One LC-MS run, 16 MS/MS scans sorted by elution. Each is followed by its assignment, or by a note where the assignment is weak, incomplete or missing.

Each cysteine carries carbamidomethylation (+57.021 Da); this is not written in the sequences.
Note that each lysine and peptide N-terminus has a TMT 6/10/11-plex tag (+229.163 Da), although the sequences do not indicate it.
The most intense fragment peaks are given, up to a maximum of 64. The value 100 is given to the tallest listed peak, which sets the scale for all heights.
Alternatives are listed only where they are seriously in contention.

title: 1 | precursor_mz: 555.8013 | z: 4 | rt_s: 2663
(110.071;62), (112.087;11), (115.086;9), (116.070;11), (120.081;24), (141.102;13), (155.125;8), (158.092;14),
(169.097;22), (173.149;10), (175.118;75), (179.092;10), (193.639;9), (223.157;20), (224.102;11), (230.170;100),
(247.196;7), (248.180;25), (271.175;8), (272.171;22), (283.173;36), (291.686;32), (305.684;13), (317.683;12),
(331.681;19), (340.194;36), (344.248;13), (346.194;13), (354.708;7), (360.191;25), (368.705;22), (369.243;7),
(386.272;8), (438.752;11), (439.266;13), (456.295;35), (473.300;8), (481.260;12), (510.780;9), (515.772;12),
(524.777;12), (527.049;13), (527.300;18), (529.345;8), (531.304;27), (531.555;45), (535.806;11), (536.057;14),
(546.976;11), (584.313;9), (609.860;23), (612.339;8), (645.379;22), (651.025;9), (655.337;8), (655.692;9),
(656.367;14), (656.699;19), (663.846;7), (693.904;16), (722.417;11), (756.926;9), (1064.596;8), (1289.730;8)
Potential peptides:
1. RSHS[Phospho]GPAGSFNKPAIR - 99%
Bond coverage: 9 of 15; From protein: ERBB receptor feedback inhibitor 1 (ERRFI1, Q9UJM3); Taxon: Homo sapiens
Annotated peaks: tag ion at 230.17, y1 at 175.12, imm H at 110.07, precursor-98(4+) M+1 at 531.56, b4-98(2+) at 340.19, y4 at 456.30, precursor-98(4+) at 531.30, imm F at 120.08, y9(2+) at 609.86, b5-98(2+) at 368.71, y10(2+) at 645.38, internal PA at 169.10, y11(2+) at 693.90, y1-17 at 158.09, y4-17 at 439.27, b3(2+) at 305.68, internal PA-28 at 141.10, b8-98(2+) at 481.26, b9-98(2+) at 524.78, y12(2+) at 722.42, imm R-17 at 112.09, y13-98(2+) at 756.93, b1(2+) at 193.64, b2 at 473.30, y2-17 at 271.18, b11-98(2+) at 655.34, b1 at 386.27

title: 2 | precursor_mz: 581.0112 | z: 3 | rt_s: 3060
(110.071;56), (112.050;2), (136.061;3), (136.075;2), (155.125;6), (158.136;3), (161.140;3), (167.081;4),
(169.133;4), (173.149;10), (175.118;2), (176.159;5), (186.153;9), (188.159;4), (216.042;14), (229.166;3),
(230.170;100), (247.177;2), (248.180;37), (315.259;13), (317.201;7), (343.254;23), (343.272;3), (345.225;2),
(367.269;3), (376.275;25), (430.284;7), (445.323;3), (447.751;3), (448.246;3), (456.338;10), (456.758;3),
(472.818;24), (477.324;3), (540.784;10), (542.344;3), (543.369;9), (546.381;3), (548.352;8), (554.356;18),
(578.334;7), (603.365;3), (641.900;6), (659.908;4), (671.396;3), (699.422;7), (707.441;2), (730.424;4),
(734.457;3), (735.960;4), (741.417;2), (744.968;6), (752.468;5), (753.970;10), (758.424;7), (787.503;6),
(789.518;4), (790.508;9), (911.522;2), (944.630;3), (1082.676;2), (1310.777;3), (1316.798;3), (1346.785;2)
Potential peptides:
1. IISSS[Phospho]PNKK - 80%
2. IISS[Phospho]SPNKK - 20%
From protein: Zinc finger protein 507 (ZNF507, Q8TCN5); Taxon: Homo sapiens
Annotated peaks for the first candidate: tag ion at 230.17, y1 at 376.28, y4(2+) at 472.82, b1 at 343.25, a1 at 315.26, b2 at 456.34, b3 at 543.37, precursor-98(3+) at 548.35, b5-98 at 699.42, y2(2+) at 367.27, y4 at 944.63

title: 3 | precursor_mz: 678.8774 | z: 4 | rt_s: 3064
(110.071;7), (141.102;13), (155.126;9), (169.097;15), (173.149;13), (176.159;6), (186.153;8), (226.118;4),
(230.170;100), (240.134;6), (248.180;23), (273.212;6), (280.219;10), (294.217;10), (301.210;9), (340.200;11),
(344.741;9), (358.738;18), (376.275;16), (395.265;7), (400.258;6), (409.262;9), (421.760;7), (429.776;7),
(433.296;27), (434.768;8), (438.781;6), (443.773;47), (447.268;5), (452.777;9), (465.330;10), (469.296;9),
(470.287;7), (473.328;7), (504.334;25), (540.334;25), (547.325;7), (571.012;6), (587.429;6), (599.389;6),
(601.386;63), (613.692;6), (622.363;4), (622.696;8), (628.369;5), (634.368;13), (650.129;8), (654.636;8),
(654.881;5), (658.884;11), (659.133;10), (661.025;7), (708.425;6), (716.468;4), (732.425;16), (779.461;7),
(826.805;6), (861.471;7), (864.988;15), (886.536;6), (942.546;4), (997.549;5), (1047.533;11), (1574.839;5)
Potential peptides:
1. KETS[Phospho]PQVKGEEMPAGK - 95%
2. KET[Phospho]SPQVKGEEMPAGK - 5%
Bond coverage: 11 of 15; From protein: RNA exonuclease 4 (REXO4, Q9GZR2); Taxon: Homo sapiens
Annotated peaks for the first candidate: tag ion at 230.17, y4 at 601.39, b4-98(2+) at 443.77, y2 at 433.30, y3 at 504.33, b2(2+) at 358.74, y5 at 732.43, y1 at 376.28, y12(2+) at 864.99, y8 at 1047.53, b1(2+) at 294.22, b3(2+) at 409.26, y6 at 861.47, b11(3+) at 661.03, b4-98 at 886.54, b3-18(2+) at 400.26, b1 at 587.43, internal PAG at 226.12, b2 at 716.47

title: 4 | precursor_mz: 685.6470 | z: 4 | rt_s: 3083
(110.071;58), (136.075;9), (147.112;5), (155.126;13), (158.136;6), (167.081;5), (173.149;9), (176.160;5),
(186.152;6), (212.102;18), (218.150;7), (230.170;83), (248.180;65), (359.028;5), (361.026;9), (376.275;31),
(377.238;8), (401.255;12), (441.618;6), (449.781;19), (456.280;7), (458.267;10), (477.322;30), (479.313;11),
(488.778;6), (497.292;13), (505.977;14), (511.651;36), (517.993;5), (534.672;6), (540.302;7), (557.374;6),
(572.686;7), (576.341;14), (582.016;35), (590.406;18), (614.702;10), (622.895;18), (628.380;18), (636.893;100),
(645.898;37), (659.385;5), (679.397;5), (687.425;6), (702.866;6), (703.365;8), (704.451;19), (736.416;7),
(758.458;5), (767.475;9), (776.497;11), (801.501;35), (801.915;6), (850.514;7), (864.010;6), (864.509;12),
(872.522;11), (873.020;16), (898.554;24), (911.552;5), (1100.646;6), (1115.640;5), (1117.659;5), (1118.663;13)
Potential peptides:
1. RGRPPAEKLS[Phospho]PNPPNLTK - 90%
Bond coverage: 7 of 17; From protein: SWI/SNF-related matrix-associated actin-dependent regulator of chromatin subfamily A member 4 (SMARCA4, P51532); Taxon: Homo sapiens
Annotated peaks: tag ion at 230.17, y5 at 801.50, y1 at 376.28, y2 at 477.32, y6 at 898.55, y6(2+) at 449.78, y4 at 704.45, y3 at 590.41, b12-98(2+) M+1 at 873.02, b7(2+) at 497.29, y5(2+) at 401.26, b12-98(2+) at 872.52, y4-17 at 687.43, b7-17(2+) at 488.78

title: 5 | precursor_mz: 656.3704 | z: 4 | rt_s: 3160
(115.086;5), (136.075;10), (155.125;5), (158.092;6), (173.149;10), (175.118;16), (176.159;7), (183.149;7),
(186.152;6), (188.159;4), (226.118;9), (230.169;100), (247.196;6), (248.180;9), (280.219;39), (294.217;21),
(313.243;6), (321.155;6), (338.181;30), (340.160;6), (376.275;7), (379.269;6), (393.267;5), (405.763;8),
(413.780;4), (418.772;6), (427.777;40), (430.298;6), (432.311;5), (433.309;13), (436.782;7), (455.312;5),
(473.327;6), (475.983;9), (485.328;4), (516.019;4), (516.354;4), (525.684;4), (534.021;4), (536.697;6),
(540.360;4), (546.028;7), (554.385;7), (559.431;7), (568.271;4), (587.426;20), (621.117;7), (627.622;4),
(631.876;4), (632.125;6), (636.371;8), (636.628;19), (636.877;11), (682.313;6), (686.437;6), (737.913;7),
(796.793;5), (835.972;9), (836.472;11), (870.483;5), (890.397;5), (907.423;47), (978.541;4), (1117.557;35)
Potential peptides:
1. KPTS[Phospho]PVKPIPQNTEYR - 99%
Bond coverage: 10 of 15; From protein: Adenomatous polyposis coli protein (APC, P25054); Taxon: Homo sapiens
Annotated peaks: tag ion at 230.17, y7 at 907.42, b4-98(2+) at 427.78, y9 at 1117.56, y2 at 338.18, b1(2+) at 294.22, b1 at 587.43, y1 at 175.12, y12(2+) M+1 at 836.47, imm Y at 136.08, y12(2+) at 835.97, internal PQ at 226.12, internal PVK at 554.39, a1 at 559.43, y10(2+) at 737.91, y5 at 682.31, y2-17 at 321.16, internal PQN at 340.16, y1-17 at 158.09, precursor-98(4+) M+1 at 632.13, y13-98(2+) at 870.48, b3(2+) at 393.27, y7-17 at 890.40, precursor-98(4+) at 631.88, y4 at 568.27

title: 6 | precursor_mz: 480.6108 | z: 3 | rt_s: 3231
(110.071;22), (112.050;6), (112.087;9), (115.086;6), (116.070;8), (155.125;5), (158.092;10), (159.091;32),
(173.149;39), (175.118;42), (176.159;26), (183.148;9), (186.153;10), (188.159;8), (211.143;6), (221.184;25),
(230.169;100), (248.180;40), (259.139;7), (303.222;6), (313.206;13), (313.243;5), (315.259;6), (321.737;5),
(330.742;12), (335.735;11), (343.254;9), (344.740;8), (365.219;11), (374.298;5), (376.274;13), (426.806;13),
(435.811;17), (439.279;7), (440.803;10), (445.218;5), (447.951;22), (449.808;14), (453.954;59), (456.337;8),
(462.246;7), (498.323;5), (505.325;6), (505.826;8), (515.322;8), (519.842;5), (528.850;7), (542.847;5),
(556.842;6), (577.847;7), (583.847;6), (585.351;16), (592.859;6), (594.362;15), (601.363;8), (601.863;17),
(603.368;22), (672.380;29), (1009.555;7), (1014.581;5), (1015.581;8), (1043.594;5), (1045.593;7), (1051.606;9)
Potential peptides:
1. T[Phospho]KPIWTR - 99%
Bond coverage: 4 of 6
Annotated peaks: tag ion at 230.17, y1 at 175.12, imm W at 159.09, y5 at 672.38, precursor-98(3+) at 447.95, b2-98(2+) at 335.74, y1-17 at 158.09, b4-98(2+) at 440.80, imm R-17 at 112.09, y6(2+) at 515.32, y2-17 at 259.14, y3 at 462.25, y3-17 at 445.22

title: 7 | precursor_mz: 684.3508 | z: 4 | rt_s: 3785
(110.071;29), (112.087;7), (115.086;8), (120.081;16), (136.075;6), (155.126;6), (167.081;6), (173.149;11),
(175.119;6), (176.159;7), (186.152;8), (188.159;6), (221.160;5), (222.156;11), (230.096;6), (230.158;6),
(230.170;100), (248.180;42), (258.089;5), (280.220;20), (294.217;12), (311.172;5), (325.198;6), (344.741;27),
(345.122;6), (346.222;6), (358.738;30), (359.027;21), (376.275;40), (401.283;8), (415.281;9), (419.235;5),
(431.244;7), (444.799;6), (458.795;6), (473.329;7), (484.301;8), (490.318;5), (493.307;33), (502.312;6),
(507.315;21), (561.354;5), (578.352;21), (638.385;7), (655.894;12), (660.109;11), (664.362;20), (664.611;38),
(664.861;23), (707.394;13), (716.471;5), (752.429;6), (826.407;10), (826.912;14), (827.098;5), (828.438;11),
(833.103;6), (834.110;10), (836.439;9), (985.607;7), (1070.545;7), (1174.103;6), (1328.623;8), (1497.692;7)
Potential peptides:
1. KEISS[Phospho]PARPCSFEEAMK - 95%
Bond coverage: 11 of 16; From protein: Nuclear factor of activated T-cells 5 (NFAT5, O94916); Taxon: Homo sapiens
Annotated peaks: tag ion at 230.17, y1 at 376.28, b5-98(2+) at 493.31, b2(2+) at 358.74, y3 at 578.35, y2 at 507.32, imm F at 120.08, y12(2+) M+1 at 826.91, y4 at 707.39, b1(2+) at 294.22, y12(2+) at 826.41, y5 at 836.44, b3(2+) at 415.28, imm R-17 at 112.09, b5-98 at 985.61, y7 at 1070.55, internal PCS at 345.12, b4(2+) at 458.80, internal PAR at 325.20, b2 at 716.47

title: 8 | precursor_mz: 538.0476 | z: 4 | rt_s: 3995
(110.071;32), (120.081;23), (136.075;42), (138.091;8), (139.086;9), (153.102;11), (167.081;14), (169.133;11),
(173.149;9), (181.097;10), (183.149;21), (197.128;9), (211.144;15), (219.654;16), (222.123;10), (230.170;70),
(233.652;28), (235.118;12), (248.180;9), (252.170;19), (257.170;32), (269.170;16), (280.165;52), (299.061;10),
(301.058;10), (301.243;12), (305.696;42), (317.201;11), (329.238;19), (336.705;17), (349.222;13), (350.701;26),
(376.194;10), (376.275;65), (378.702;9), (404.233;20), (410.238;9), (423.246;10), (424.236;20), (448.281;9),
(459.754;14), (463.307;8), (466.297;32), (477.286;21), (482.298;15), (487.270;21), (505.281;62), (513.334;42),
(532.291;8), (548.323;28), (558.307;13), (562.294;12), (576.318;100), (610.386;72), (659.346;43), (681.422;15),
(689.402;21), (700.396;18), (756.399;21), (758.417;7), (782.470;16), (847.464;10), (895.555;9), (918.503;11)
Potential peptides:
1. SSTAISTS[Phospho]PLLTAPHK - 70%
2. SSTAIS[Phospho]TSPLLTAPHK - 15%
3. SSTAIST[Phospho]SPLLTAPHK - 10%
From protein: Cyclic AMP-responsive element-binding protein 3-like protein 1 (CREB3L1, Q96BA8); Taxon: Homo sapiens
Annotated peaks for the first candidate: b4 at 576.32, y3 at 610.39, tag ion at 230.17, y1 at 376.28, b3 at 505.28, y3(2+) at 305.70, y2 at 513.33, y2(2+) at 257.17, imm H at 110.07, a4 at 548.32, a3 at 477.29, internal PL-28 at 183.15, b5 at 689.40, b3-18 at 487.27, b2 at 404.23, y5 at 782.47, internal PL at 211.14, y4 at 681.42, b4-18 at 558.31, internal PH at 235.12, b1 at 317.20, y6(2+) at 448.28, y6 at 895.56, b6-18 at 758.42

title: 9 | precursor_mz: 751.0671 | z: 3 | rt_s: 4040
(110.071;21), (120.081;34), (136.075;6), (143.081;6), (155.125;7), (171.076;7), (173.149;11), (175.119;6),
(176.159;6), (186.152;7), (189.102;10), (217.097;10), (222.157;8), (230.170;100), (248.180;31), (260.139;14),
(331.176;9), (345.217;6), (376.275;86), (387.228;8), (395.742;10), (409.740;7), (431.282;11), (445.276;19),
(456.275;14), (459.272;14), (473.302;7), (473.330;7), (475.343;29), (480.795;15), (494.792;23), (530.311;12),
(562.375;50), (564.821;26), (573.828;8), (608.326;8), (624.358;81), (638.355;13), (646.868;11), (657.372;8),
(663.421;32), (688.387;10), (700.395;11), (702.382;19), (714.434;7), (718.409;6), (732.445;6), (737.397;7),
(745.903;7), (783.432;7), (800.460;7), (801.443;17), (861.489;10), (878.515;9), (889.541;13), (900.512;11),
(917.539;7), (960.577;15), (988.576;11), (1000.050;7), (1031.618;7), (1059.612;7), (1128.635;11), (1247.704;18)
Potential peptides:
1. SRPFTVAAS[Phospho]FQSTSVK - 99%
Bond coverage: 10 of 15; From protein: LIM domain and actin-binding protein 1 (LIMA1, Q9UHB6); Taxon: Homo sapiens
Annotated peaks: tag ion at 230.17, y1 at 376.28, y3 at 562.38, imm F at 120.08, y4 at 663.42, y2 at 475.34, b9-98(2+) at 564.82, b7(2+) at 494.79, b11-98(2+) at 702.38, b5-17 at 801.44, a7 at 960.58, b6(2+) at 459.27, b2-17 at 456.28, b10-98(2+) at 638.36, a6 at 889.54, b8(2+) at 530.31, b7 at 988.58, b4-17 at 700.40, b6-17 at 900.51, b9-98 at 1128.64, y6-17 at 861.49, y6 at 878.52, b5(2+) at 409.74, b12-98(2+) at 745.90, a8 at 1031.62, b8 at 1059.61, b2 at 473.30, b6 at 917.54, b5-18 at 800.46, precursor-98(3+) at 718.41, y5-18 at 732.45, internal AA at 143.08

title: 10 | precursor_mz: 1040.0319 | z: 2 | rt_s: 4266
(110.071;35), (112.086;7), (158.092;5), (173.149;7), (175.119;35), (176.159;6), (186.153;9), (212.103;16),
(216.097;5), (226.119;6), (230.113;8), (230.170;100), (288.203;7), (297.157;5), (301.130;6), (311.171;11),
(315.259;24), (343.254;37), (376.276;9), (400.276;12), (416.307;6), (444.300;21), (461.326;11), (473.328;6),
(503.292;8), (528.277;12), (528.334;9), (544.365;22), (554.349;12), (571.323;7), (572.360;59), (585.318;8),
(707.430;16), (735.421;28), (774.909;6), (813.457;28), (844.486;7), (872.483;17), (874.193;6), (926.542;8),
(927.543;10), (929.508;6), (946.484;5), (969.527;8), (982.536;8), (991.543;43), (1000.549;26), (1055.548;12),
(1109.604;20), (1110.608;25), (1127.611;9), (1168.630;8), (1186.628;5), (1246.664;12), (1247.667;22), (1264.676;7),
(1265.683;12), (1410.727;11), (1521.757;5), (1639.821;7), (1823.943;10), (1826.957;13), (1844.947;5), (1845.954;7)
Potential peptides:
1. LTQYHGGS[Phospho]LPNVSQLR - 99%
Bond coverage: 11 of 15; From protein: CREB-regulated transcription coactivator 3 (CRTC3, Q6UUV7); Taxon: Homo sapiens
Annotated peaks: tag ion at 230.17, b3 at 572.36, b1 at 343.25, y1 at 175.12, imm H at 110.07, y7 at 813.46, b4 at 735.42, y11-98 M+1 at 1110.61, a1 at 315.26, a3 at 544.37, b2 at 444.30, y11-98 at 1109.60, b5 at 872.48, internal PN at 212.10, a4 at 707.43, y12-98 at 1246.66, b3-18 at 554.35, b10-98 at 1265.68, b8-98 at 1055.55, b8-98(2+) at 528.28, internal PNV at 311.17, y4 at 503.29, y8 at 926.54, internal TQ at 230.11, b9-98 at 1168.63, y2 at 288.20, a5 at 844.49, imm R-17 at 112.09, a2 at 416.31, b6 at 929.51, internal YH at 301.13, y1-17 at 158.09, internal SQ at 216.10

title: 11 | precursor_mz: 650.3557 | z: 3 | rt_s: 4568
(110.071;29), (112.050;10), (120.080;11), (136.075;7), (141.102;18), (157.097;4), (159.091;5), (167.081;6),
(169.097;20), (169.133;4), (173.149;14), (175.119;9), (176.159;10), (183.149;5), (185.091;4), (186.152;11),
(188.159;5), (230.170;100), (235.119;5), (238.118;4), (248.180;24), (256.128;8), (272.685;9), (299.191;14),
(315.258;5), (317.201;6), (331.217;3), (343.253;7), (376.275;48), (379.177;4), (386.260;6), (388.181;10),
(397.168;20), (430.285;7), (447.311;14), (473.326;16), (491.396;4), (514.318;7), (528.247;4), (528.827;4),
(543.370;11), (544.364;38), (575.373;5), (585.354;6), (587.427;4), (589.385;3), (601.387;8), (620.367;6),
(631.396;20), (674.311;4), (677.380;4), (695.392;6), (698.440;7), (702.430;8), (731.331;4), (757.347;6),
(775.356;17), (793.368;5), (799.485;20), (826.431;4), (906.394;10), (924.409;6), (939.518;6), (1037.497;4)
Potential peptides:
1. S[Phospho]PPTTMLLPASPAK - 95%
2. SPPT[Phospho]TMLLPASPAK - 5%
Bond coverage: 10 of 13; From protein: HMG domain-containing protein 4 (HMGXB4, Q9UGU5); Taxon: Homo sapiens
Annotated peaks for the first candidate: tag ion at 230.17, y1 at 376.28, y3 at 544.36, y4 at 631.40, y6 at 799.49, b1 at 397.17, b5-18 at 775.36, y2 at 447.31, b6-18 at 906.39, y3(2+) at 272.69, y5 at 702.43, internal PAS at 256.13, y2-17 at 430.29, b5-98 at 695.39, y10-18(2+) at 620.37, b7-98 at 939.52, b6 at 924.41, b5 at 793.37, internal PPTTM at 528.25, b7 at 1037.50, internal PAS-18 at 238.12, b6-98 at 826.43, b4-18 at 674.31

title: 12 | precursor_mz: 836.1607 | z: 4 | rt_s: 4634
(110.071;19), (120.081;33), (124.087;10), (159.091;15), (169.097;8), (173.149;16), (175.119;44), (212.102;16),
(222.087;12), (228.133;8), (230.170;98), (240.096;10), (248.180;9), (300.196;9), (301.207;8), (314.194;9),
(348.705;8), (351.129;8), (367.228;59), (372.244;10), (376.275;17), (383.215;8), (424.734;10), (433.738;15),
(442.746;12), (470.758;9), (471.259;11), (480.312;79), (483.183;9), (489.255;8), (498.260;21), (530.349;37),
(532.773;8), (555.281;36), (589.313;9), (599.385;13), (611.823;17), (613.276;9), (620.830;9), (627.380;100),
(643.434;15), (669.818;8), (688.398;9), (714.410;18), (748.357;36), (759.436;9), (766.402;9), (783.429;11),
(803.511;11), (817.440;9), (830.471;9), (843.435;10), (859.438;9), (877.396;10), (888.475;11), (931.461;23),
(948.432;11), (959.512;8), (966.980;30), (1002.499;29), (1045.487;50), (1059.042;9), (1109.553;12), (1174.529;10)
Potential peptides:
1. HLFSS[Phospho]TENLAAGSWKEPAEGGGLSSDR - 50%
2. HLFSST[Phospho]ENLAAGSWKEPAEGGGLSSDR - 35%
3. HLFS[Phospho]STENLAAGSWKEPAEGGGLSSDR - 10%
From protein: Rab11 family-interacting protein 1 (RAB11FIP1, Q6WKZ4); Taxon: Homo sapiens
Annotated peaks for the first candidate: b3 at 627.38, tag ion at 230.17, b2 at 480.31, b1 at 367.23, y11 at 1045.49, y1 at 175.12, y8 at 748.36, imm F at 120.08, y17(2+) at 966.98, y18(2+) at 1002.50, y16(2+) at 931.46, imm H at 110.07, b4 at 714.41, imm W at 159.09, a3 at 599.39, b6-98(2+) at 442.75, y10 at 948.43, b5-98 at 783.43, y12 at 1174.53, y9 at 877.40, b8(2+) at 613.28, y14(2+) at 859.44, y19(2+) at 1059.04, y13(2+) at 766.40, b3(2+) at 314.19, b9-98(2+) at 620.83, internal GSWK at 688.40, b4-18(2+) at 348.71, b9(2+) at 669.82, internal NL at 228.13, internal PA at 169.10

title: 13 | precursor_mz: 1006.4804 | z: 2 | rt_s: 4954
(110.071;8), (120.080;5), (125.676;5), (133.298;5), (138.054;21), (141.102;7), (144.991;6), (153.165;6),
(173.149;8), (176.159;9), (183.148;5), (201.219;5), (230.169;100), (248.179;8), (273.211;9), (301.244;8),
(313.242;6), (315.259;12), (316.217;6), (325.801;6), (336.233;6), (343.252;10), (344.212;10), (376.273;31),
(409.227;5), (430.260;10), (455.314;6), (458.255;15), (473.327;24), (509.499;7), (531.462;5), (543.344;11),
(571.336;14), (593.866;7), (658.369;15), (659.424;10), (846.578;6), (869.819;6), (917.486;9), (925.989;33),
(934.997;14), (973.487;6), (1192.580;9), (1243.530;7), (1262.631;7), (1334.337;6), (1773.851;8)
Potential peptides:
1. NNLSAS[Phospho]M[Oxidation]FDLSMK - 35%
2. NNLSASM[Oxidation]FDLS[Phospho]MK - 35%
3. NNLSAS[Phospho]MFDLSM[Oxidation]K - 20%
From protein: Rab11 family-interacting protein 5 (RAB11FIP5, Q9BXF6); Taxon: Homo sapiens
Annotated peaks for the first candidate: tag ion at 230.17, y1 at 376.27, b2 at 458.26, b4 at 658.37, b3 at 571.34, a3 at 543.34, b1 at 344.21, a2 at 430.26, a1 at 316.22, imm F at 120.08

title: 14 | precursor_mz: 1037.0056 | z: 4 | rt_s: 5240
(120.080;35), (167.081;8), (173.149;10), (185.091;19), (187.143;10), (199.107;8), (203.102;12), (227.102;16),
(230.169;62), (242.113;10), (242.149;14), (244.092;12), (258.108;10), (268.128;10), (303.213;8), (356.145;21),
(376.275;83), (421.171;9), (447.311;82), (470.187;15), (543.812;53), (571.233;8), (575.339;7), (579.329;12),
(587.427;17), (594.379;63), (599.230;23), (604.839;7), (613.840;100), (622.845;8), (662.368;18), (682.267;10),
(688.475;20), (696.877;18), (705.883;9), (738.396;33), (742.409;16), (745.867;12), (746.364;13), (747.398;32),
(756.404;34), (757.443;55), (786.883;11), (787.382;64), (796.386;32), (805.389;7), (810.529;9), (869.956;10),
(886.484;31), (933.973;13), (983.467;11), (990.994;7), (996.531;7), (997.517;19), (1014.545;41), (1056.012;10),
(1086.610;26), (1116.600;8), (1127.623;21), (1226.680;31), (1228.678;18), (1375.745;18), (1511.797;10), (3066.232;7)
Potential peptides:
1. KTPEGDAS[Phospho]PSTPEENETTTTSAFTIQEYFAK - 98%
Bond coverage: 14 of 30; From protein: PIN2/TERF1-interacting telomerase inhibitor 1 (PINX1, Q96BK5); Taxon: Homo sapiens
Annotated peaks: b8-98(2+) at 613.84, y1 at 376.28, y2 at 447.31, y3 at 594.38, tag ion at 230.17, y4 at 757.44, b6(2+) at 543.81, y6 at 1014.55, imm F at 120.08, b11-98(2+) at 756.40, b11-18(2+) at 796.39, b8-98 at 1226.68, y5 at 886.48, b6 at 1086.61, internal PEENE at 599.23, internal PEE at 356.15, y7 at 1127.62, b2 at 688.48, y6-17 at 997.52, internal PS at 185.09, y9 at 1375.75, b9-98(2+) at 662.37, y8 at 1228.68, b1 at 587.43, internal PE at 227.10, internal PEEN at 470.19, internal IQ at 242.15, b10-17(2+) at 746.36, b14-98(2+) at 933.97, internal TT at 203.10, b10-18(2+) at 745.87, b7(2+) at 579.33, internal EN at 244.09, internal QE at 258.11, b11-98 at 1511.80, b10-98(2+) at 705.88, internal QEY at 421.17, internal PS-18 at 167.08, internal TP at 199.11, b11(2+) at 805.39, y6-18 at 996.53, b15-98(2+) at 990.99

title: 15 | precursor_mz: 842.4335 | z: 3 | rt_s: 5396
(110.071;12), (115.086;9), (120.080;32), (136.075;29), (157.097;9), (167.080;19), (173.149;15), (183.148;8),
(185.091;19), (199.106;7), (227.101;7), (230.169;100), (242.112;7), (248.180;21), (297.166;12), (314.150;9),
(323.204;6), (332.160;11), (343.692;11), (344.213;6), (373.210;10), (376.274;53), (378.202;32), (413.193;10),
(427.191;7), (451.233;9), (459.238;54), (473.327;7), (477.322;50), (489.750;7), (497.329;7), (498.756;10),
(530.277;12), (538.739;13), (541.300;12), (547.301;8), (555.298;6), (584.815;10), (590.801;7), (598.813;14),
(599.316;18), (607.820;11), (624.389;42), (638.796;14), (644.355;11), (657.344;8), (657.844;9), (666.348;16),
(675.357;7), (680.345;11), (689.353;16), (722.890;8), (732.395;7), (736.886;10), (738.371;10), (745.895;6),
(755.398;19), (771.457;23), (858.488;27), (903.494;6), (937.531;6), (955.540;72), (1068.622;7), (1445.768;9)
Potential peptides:
1. NDARS[Phospho]PGSISYLPSFFTK - 99%
Bond coverage: 12 of 17; From protein: Nuclear receptor corepressor 1 (NCOR1, O75376); Taxon: Homo sapiens
Annotated peaks: tag ion at 230.17, y6 at 955.54, b2 at 459.24, y1 at 376.27, y2 at 477.32, y3 at 624.39, imm F at 120.08, b5-98(2+) at 378.20, imm Y at 136.08, y5 at 858.49, y4 at 771.46, internal PS-18 at 167.08, b5-98 at 755.40, internal PS at 185.09, b10-98(2+) M+1 at 599.32, b10-98(2+) at 598.81, b10-18(2+) at 638.80, b8-18(2+) at 538.74, b3 at 530.28, b11-98(2+) at 680.35, b4(2+) at 343.69, internal PSF at 332.16, b8-98(2+) at 498.76, b12-98(2+) at 736.89, internal PS-28 at 157.10, internal PSF-18 at 314.15, b5(2+) at 427.19, internal PGS at 242.11, y7 at 1068.62, y6-18 at 937.53, b1 at 344.21, b9-98(2+) at 555.30

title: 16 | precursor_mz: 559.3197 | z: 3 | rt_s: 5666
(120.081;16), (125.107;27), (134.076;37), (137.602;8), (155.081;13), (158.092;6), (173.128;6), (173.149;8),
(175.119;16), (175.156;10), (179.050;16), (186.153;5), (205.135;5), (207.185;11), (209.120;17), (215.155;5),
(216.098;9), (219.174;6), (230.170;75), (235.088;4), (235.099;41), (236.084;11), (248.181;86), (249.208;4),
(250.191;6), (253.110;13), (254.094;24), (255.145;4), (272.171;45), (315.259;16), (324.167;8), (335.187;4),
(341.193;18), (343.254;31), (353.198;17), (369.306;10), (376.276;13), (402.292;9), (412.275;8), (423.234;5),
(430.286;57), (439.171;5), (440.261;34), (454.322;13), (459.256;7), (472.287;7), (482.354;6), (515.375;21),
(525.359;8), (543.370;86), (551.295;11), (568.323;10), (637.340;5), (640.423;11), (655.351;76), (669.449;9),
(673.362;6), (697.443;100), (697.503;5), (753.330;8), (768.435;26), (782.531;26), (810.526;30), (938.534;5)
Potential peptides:
1. LSLPGLLSQVS[Phospho]PR - 90%
Bond coverage: 10 of 12; From protein: Alsin (ALS2, Q96Q42); Taxon: Homo sapiens
Annotated peaks: b5 at 697.44, b3 at 543.37, y6-98 at 655.35, tag ion at 230.17, b2 at 430.29, y2 at 272.17, y4-98 at 440.26, b1 at 343.25, b6 at 810.53, a6 at 782.53, y7-98 at 768.44, a3 at 515.38, y3-98 at 341.19, a1 at 315.26, y1 at 175.12, internal PG at 155.08, b4 at 640.42, y5-98 at 568.32, internal SQ at 216.10, a5 at 669.45, a2 at 402.29, b2-18 at 412.28, b3-18 at 525.36, y6 at 753.33, y1-17 at 158.09, y9-98 at 938.53, y3 at 439.17, y2-17 at 255.15

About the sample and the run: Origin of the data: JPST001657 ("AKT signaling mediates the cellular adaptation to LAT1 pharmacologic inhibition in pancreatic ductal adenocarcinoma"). The sample was prepared from Homo sapiens. The enzyme used for digestion was trypsin. The data come from Q Exactive.